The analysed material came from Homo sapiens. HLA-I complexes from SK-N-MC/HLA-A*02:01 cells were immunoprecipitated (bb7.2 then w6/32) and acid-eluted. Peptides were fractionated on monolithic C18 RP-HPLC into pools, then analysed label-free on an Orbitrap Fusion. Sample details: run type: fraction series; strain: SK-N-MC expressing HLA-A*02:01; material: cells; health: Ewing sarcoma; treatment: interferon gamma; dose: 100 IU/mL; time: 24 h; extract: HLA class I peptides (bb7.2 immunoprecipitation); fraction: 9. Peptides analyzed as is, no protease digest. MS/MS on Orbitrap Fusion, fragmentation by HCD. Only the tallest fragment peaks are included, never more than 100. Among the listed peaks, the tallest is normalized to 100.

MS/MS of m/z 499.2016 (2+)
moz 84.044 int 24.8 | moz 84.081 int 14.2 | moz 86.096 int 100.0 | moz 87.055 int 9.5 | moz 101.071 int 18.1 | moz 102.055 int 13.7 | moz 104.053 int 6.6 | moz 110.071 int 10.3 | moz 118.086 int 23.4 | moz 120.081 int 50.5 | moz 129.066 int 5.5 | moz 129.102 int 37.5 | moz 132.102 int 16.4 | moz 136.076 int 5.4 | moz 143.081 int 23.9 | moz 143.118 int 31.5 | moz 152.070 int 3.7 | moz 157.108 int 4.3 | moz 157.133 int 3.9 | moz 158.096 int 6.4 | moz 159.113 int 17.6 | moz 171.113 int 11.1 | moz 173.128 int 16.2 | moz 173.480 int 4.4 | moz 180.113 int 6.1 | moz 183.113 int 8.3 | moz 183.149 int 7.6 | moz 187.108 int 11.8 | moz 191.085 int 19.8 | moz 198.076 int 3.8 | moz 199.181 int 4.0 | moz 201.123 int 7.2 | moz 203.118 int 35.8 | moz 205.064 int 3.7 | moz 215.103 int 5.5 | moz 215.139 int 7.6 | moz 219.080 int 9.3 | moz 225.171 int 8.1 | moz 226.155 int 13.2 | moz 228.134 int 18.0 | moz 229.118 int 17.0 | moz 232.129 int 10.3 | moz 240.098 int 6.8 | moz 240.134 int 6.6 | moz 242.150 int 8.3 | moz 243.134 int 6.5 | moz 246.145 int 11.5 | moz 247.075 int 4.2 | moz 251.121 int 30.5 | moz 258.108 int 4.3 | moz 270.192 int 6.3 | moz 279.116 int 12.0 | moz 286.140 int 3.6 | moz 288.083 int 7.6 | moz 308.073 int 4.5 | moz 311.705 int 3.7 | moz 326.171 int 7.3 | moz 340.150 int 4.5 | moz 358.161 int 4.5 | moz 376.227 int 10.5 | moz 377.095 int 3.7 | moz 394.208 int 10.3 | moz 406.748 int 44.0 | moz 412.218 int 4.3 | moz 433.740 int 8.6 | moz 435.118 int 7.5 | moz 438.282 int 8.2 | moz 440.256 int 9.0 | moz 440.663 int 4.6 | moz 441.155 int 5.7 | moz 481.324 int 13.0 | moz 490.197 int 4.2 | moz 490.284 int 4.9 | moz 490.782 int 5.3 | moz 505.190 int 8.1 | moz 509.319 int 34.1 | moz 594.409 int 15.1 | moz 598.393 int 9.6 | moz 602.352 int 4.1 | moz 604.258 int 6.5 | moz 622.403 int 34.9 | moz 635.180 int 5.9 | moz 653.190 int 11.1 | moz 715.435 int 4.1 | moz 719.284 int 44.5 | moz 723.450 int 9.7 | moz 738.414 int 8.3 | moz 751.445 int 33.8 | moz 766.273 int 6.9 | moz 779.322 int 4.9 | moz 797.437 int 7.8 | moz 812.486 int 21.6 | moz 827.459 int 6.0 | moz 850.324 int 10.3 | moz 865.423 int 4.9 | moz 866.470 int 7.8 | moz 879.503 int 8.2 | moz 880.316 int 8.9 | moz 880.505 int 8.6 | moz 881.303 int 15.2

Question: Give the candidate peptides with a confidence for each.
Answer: SMDDGM[Oxidation]INV
How sure: 98%

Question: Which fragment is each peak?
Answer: 86.096 (imm. L/I) | 87.055 (imm. N) | 104.053 (imm. M) | 118.086 (y(1)) | 191.085 (a(2)) | 215.103 (y(2)-NH3) | 219.080 (b(2)) | 232.129 (y(2)) | 490.197 (precursor-H2O++) | 635.180 (b(6)-H2O) | 653.190 (b(6)) | 766.273 (b(7)) | 779.322 (y(7)) | 880.316 (b(8))